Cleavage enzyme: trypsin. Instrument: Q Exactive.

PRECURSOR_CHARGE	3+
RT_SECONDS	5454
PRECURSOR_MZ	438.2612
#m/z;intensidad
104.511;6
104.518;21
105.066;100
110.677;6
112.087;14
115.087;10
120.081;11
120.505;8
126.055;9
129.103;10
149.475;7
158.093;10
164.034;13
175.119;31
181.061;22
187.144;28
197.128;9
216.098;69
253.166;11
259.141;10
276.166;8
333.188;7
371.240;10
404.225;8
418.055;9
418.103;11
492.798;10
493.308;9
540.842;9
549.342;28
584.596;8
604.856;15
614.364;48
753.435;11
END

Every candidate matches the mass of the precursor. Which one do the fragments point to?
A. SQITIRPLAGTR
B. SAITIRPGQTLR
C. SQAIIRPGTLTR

Option A.

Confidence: near certain, 99%
Marked peaks: immonium R-NH3 (112.087), y1-NH3 (158.093), y1 (175.119), b2 (216.098), y2-NH3 (259.141), y2 (276.166), y3 (333.188), internal TIR (371.240), y4 (404.225), y9^2+ (492.798), y10^2+ (549.342), y11-NH3^2+ (604.856), y6 (614.364), y7-NH3 (753.435)